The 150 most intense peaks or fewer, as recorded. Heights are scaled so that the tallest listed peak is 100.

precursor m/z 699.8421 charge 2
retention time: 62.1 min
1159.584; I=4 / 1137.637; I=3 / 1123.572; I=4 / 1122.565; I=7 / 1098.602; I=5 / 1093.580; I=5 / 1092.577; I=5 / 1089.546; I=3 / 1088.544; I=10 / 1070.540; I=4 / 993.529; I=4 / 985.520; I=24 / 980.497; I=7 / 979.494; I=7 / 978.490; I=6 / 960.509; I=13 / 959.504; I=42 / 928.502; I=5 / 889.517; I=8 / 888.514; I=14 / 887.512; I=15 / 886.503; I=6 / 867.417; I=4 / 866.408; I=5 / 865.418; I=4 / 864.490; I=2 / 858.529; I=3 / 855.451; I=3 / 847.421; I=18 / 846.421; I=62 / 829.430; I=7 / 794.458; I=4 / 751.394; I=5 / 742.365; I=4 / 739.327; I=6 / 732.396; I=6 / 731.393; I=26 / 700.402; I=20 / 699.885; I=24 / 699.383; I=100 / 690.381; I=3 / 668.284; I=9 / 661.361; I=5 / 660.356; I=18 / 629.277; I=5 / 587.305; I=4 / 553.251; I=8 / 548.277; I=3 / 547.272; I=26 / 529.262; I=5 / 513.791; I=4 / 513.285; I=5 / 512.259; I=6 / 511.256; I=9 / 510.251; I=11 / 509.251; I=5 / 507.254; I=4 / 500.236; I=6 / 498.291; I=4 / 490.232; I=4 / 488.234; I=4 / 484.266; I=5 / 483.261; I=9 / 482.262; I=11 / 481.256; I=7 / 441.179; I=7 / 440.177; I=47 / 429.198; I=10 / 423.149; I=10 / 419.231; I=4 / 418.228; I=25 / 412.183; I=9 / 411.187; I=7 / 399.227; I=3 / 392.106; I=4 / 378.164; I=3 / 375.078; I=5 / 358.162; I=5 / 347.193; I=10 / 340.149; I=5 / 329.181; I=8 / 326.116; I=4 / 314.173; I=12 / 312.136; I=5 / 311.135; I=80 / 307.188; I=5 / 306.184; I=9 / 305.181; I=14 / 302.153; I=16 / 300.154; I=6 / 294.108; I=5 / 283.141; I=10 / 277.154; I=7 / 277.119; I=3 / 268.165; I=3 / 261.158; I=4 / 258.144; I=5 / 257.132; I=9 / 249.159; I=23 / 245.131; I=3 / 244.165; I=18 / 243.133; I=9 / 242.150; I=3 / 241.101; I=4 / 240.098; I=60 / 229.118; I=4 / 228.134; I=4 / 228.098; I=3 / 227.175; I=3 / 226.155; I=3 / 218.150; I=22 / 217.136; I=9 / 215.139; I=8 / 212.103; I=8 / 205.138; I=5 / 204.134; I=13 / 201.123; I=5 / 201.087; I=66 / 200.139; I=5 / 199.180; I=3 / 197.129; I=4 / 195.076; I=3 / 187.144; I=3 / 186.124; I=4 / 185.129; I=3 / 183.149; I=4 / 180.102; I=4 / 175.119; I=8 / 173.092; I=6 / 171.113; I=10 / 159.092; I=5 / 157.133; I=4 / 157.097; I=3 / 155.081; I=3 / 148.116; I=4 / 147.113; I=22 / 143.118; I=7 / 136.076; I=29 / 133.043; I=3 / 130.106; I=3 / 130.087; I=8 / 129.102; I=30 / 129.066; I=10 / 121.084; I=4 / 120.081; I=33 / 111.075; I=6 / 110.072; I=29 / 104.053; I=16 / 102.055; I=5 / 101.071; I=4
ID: (pyro)-QQAELDALEAEAK - secure, 99%
Modifications: cyclisation to pyroglutamate on the N-terminus
Chemical formula: C59H95N15O24
Calculated monoisotopic mass: 1397.6674 Da
Error: +1.6 ppm
Share of listed intensity explained: 50%
Backbone bonds with an ion: 11 of 12
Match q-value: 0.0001
Peak assignments: 101.071 -> Q immonium; 102.055 -> E immonium; 129.102 -> y1-18; 130.087 -> y1-17; 130.106 -> y1-18 13C; 147.113 -> y1; 148.116 -> y1 13C; 157.133 -> internal-AL-28; 173.092 -> internal-AE-28; 185.129 -> internal-AL; 200.139 -> y2-18; 201.087 -> internal-AE; 201.123 -> y2-17; 212.103 -> a2; 215.139 -> internal-EL-28; 218.150 -> y2; 229.118 -> internal-LD; 240.098 -> b2; 241.101 -> b2 13C; 243.133 -> internal-EL; 283.141 -> a3; 294.108 -> b3-17; 300.154 -> internal-LDA; 311.135 -> b3; 312.136 -> b3 13C; 314.173 -> internal-AEL; 329.181 -> y3-18; 340.149 -> internal-ELD-18; 347.193 -> y3; 358.162 -> internal-ELD; 412.183 -> a4; 418.228 -> y4; 419.231 -> y4 13C; 423.149 -> b4-17; 429.198 -> internal-AELD; 440.177 -> b4; 441.179 -> b4 13C; 529.262 -> y5-18; 547.272 -> y5; 548.277 -> y5 13C; 660.356 -> y6; 661.361 -> y6 13C; 668.284 -> b6; 731.393 -> y7; 732.396 -> y7 13C; 739.327 -> b7; 846.421 -> y8; 847.421 -> y8 13C; 959.504 -> y9; 960.509 -> y9 13C; 1070.540 -> y10-18; 1088.544 -> y10; 1089.546 -> y10 13C; 1159.584 -> y11
Likely co-fragmented peptide: GLMIGVELVEDPK [z=2] - 171.113 -> b2; 244.165 -> y2; 302.153 -> b3; 488.234 -> y4; 587.305 -> y5; 829.430 -> y7; 928.502 -> y8; 985.520 -> y9; 1098.602 -> y10

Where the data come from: The sample is from Psylliodes chrysocephalus. The study asks whether the microRNA pathway regulates obligatory summer dormancy (aestivation) in the cabbage stem flea beetle. Female adults fed dsRNA against Dicer-1 and Drosha, or control dsRNA against GFP, were sampled before aestivation (5 days) and during aestivation (15 days), with controls also at 30 days. Whole-body proteomes were compared by label-free quantification. Experimental condition: material: whole body, adult females (pool of 4). Digestion: trypsin. The spectra come from Q Exactive, and fragmentation was by HCD.